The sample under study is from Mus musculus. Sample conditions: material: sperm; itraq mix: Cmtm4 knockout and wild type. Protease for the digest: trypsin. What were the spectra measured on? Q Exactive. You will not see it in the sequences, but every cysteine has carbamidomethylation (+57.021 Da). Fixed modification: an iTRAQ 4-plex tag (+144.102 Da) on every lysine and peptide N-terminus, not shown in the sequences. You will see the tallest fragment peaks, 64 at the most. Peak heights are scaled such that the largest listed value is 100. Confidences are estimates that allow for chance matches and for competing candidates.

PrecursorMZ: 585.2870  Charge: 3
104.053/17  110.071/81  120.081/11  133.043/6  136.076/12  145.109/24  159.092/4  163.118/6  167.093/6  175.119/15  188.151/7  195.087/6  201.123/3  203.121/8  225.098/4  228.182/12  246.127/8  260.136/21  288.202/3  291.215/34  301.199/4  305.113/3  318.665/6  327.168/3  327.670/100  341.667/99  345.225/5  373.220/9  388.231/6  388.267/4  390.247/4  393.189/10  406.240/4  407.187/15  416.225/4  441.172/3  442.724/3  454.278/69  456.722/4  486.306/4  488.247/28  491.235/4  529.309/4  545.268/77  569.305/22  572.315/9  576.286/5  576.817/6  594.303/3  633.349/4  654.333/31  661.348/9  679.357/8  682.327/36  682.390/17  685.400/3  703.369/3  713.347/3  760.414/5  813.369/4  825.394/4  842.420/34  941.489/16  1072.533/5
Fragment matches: M immonium (104.053); H immonium (110.071); C(cam) immonium (133.043); Y immonium (136.076); whole tag (145.109); internal GH-CO (167.093); internal GH (195.087); b1 (260.136); b5(2+) (341.667); a2 (345.225); b2 (373.220); internal DK (388.231); b6(2+) (407.187); y2 (454.278); b7(2+) (456.722); b3 (488.247); b4 (545.268); y3 (569.305); a5 (654.333); internal CLDK (661.348); b5 (682.327); y4 (682.390); b6 (813.369); y5-NH3 (825.394); y5 (842.420); y6 (941.489); y7 (1072.533)
Possible identities:
1. DIDGHMVCLDKY, secure
Monoisotopic mass: 1752.8419 Da; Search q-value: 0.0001; Protein: Phospholipid hydroperoxide glutathione peroxidase GPX4 (Gpx4, O70325); Observed mass: 1752.839 Da; Peptide ends: one end was not made by the enzyme; Order not fixed by the main ion series: K11-Y12